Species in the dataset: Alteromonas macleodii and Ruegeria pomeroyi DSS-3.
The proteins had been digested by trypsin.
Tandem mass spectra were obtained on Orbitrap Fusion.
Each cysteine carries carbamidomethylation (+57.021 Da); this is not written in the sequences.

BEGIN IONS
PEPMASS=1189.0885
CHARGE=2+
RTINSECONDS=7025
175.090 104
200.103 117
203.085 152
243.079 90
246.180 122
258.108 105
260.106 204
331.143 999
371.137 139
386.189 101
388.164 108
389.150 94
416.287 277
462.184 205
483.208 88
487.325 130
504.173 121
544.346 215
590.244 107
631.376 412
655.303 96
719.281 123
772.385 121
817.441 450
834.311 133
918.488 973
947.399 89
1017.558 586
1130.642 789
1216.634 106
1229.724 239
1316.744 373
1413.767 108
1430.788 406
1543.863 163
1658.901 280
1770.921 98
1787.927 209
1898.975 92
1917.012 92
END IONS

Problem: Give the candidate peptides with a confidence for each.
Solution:
1. MAQMQEDLNSVLVTGESGAGLVK: 99%

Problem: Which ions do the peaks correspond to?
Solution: 246.180 y2 | 416.287 y4 | 487.325 y5 | 544.346 y6 | 631.376 y7 | 817.441 y9 | 918.488 y10 | 1017.558 y11 | 1130.642 y12 | 1316.744 y14 | 1430.788 y15 | 1543.863 y16 | 1658.901 y17 | 1787.927 y18 | 203.085 b2 | 331.143 b3 | 462.184 b4 | 590.244 b5 | 719.281 b6 | 834.311 b7 | 947.399 b8 | 1413.767 y15-NH3 | 1770.921 y18-NH3 | 1898.975 y19-NH3 | 175.090 a2 | 200.103 internal AQ | 258.108 internal QE | 260.106 internal QM | 371.137 internal MQE-H2O | 388.164 internal QMQ | 389.150 internal MQE | 504.173 internal MQED

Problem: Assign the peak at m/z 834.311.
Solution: m/z 834.311 is labelled b7, which refers to the first 7 residues (MAQMQED), charge 1+.

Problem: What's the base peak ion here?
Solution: m/z 331.143 is b3: the first 3 residues (MAQ), charge 1+.